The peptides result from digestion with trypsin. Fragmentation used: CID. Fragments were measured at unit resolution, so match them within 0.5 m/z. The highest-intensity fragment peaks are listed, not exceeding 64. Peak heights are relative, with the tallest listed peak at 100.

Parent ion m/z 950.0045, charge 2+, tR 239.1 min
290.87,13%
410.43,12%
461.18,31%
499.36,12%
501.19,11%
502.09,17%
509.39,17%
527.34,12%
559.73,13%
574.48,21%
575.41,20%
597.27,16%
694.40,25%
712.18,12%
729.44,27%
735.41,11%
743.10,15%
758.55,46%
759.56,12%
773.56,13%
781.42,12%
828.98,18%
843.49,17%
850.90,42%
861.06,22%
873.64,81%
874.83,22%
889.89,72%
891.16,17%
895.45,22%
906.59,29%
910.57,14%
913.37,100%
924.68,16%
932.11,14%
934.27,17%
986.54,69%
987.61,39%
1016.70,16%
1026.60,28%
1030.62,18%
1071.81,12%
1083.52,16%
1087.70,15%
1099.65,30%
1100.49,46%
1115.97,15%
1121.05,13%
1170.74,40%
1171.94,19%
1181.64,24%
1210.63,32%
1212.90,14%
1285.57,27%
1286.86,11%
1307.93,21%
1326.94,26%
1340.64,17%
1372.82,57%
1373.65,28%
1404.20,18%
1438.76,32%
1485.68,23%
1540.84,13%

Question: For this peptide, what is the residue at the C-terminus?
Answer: Lysine [K].

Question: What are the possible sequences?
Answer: VADQISDAILDAILAQDK (0.99)

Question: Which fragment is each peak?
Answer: 913.37 = b9+; 873.64 = y8+; 986.54 = y9+; 1372.82 = y13+; 758.55 = y7+; 1170.74 = y11+; 987.61 = y9+ isotope; 1438.76 = b14+; 461.18 = y4+; 1099.65 = y10+; 1026.60 = b10+; 1373.65 = y13+ isotope; 1285.57 = y12+; 729.44 = b7+; 1485.68 = y14+; 874.83 = y8+ isotope; 895.45 = b9-H2O+; 574.48 = y5+; 1171.94 = y11+ isotope; 509.39 = b5-H2O+; 597.27 = b6-NH3+; 499.36 = a5+; 759.56 = y7+ isotope; 712.18 = b7-NH3+; 527.34 = b5+

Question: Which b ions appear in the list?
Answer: b5, b7, b9, b10 and b14.

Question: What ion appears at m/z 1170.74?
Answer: m/z 1170.74 is labelled y11+, which refers to the last 11 residues (AILDAILAQDK), charge 1+.

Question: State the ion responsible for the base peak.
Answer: The peak at m/z 913.37 is the ion b9+, which here means the first 9 residues (VADQISDAI), charge 1+.